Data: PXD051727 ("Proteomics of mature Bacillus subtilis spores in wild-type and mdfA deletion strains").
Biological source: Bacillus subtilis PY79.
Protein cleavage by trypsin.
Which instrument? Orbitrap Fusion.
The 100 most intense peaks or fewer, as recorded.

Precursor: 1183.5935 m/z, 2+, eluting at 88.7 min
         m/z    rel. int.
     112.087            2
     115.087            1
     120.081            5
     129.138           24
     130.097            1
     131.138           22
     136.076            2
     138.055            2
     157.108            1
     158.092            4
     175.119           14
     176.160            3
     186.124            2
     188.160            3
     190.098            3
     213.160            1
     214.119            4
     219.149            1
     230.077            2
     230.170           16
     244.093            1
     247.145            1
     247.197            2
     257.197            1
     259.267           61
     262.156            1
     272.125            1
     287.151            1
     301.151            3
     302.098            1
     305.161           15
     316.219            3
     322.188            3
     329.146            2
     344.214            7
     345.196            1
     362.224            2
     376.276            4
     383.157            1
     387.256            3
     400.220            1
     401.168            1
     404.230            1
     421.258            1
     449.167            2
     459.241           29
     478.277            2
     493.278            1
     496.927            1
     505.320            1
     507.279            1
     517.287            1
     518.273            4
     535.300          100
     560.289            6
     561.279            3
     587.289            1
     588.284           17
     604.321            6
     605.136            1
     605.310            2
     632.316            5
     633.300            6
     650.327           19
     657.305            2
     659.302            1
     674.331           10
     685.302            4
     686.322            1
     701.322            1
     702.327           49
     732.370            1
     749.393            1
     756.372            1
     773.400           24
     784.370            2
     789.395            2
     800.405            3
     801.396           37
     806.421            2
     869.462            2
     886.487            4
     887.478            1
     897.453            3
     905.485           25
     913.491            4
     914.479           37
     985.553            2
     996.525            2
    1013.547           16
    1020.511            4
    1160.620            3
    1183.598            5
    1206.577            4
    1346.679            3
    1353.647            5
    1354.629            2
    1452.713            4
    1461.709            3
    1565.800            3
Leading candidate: (tmt)-NDENVLVFGEDVGVN(deam)GGVFR
How sure: confident
Molecular formula: C101[13C]4H161N26[15N]O35 | Monoisotopic mass: 2365.1753 Da | Error: -1.2 ppm | Backbone bonds with an ion: 18 of 19 | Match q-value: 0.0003 | Taxon: Bacillus subtilis | Precursor neutral mass: 2365.172 Da | Stretches of unproven order: G9-E10
Ion assignments:
m/z 175.119: y1 +R
m/z 322.188: y2 +F
m/z 421.258: y3 +V
m/z 478.277: y4 +G
m/z 535.300: y5 +G
m/z 650.327: y6 +N(deam)
m/z 749.393: y7 +V
m/z 806.421: y8 +G
m/z 905.485: y9 +V
m/z 1020.511: y10 +D
m/z 1206.577: y12 +GE
m/z 1353.647: y13 +F
m/z 1452.713: y14 +V
m/z 1565.800: y15 +L
m/z 344.214: b1 +(tmt)-N
m/z 459.241: b2 +D
m/z 588.284: b3 +E
m/z 702.327: b4 +N
m/z 801.396: b5 +V
m/z 914.479: b6 +L
m/z 1013.547: b7 +V
m/z 1160.620: b8 +F
m/z 1346.679: b10 +GE
m/z 1461.709: b11 +D
m/z 157.108: y1-H2O
m/z 158.092: y1-NH3
m/z 305.161: y2-NH3
m/z 404.230: y3-NH3
m/z 518.273: y5-NH3
m/z 633.300: y6-NH3
m/z 732.370: y7-NH3
m/z 789.395: y8-NH3
m/z 685.302: b4-NH3
m/z 784.370: b5-NH3
m/z 897.453: b6-NH3
m/z 996.525: b7-NH3
m/z 316.219: a1
m/z 560.289: a3
m/z 674.331: a4
m/z 773.400: a5
m/z 886.487: a6
m/z 985.553: a7
m/z 1183.598: parent^2
m/z 186.124: int. NV-CO
m/z 213.160: int. VL
m/z 214.119: int. NV
m/z 219.149: int. VF-CO
m/z 230.077: int. N(deam)GG
m/z 244.093: int. EN
m/z 247.145: int. VF
m/z 272.125: int. DVG
m/z 302.098: int. GED
m/z 329.146: int. GVN(deam)G
m/z 401.168: int. GEDV
m/z 449.167: int. FGED
m/z 112.087: immonium R-NH3
m/z 120.081: immonium F
m/z 230.170: tag ion
m/z 129.138: reporter ion
m/z 131.138: reporter ion